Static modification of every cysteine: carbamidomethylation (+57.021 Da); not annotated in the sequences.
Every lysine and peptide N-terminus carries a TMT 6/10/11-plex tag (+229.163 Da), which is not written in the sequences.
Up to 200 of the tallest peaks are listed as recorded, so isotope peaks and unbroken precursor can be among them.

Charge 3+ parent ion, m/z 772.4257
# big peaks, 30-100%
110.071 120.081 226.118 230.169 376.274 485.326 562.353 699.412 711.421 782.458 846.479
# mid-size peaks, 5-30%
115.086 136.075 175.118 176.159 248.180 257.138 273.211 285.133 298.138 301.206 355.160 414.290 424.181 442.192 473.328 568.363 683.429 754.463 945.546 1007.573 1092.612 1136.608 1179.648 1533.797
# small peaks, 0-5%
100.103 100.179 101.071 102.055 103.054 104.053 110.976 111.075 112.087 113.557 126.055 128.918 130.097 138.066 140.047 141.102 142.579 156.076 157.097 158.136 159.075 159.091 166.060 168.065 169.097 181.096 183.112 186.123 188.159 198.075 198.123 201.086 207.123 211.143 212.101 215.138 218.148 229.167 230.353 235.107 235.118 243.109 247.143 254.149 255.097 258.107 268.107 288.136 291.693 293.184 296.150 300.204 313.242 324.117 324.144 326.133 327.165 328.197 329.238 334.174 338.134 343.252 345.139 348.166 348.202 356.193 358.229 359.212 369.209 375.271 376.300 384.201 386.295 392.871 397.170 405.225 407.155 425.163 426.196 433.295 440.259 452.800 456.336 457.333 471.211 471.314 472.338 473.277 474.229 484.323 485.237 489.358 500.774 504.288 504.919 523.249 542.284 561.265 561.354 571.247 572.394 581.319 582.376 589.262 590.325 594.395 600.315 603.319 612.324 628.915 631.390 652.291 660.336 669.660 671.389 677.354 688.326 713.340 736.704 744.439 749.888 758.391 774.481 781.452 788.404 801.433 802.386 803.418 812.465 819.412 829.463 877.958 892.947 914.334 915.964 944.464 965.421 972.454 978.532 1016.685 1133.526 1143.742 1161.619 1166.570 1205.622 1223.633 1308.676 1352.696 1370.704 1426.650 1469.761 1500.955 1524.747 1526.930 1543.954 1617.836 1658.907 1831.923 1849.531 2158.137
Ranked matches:
* ALAPEAPQESFVFHWK, confident, 99%
PTMs: only the fixed ones; Formula: C105[13C]8H165N23[15N]2O27; Error: +1.6 ppm; Share of listed intensity explained: 72%; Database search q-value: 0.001; Protein match: FHF complex subunit HOOK-interacting protein C-terminal domain-containing protein (NEMVEDRAFT_v1g161593, A7RQK0); Position in protein: 15-30; Neutral mass: 2314.255 Da
Identified fragments:
101.07 → imm(Q)
102.06 → imm(E)
110.07 → imm(H)
111.08 → imm(H) M+1
120.08 → imm(F)
141.10 → int. AP-CO
159.09 → imm(W)
169.10 → int. AP
198.12 → int. PQ-CO
201.09 → int. EA
226.12 → int. PQ
230.17 → cleaved tag
235.11 → int. SF
247.14 → int. FV
257.14 → int. FH-CO
258.11 → int. QE
273.21 → a(1)
285.13 → int. FH
296.15 → int. HW-CO
298.14 → int. APE
301.21 → b(1)
324.14 → int. HW
334.17 → int. SFV
345.14 → int. QES
355.16 → int. PQE
376.27 → y(1)
384.20 → int. VFH
386.30 → a(2)
414.29 → b(2)
426.20 → int. EAPQ
442.19 → int. PQES
457.33 → a(3)
471.21 → int. FHW
473.28 → y(5)++
485.33 → b(3)
523.25 → int. PEAPQ
562.35 → y(2)
581.32 → y(7)-H2O++
582.38 → b(4)
589.26 → int. PQESF
590.33 → y(7)++
652.29 → int. PEAPQE
683.43 → a(5)
688.33 → int. PQESFV
699.41 → y(3)
711.42 → b(5)
754.46 → a(6)
758.39 → y(10)-H2O++
782.46 → b(6)
846.48 → y(4)
915.96 → y(13)++
945.55 → y(5)
1007.57 → b(8)
1092.61 → y(6)
1136.61 → b(9)
1179.65 → y(7)
1205.62 → b(10)-H2O
1223.63 → b(10)
1352.70 → b(11)-H2O
1370.70 → b(11)
1533.80 → y(10)

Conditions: Biological source: Nematostella vectensis. The sample: material: decellularized mesoglea (extracellular matrix). Enzyme used for proteolysis: trypsin. Instrument used: Q Exactive.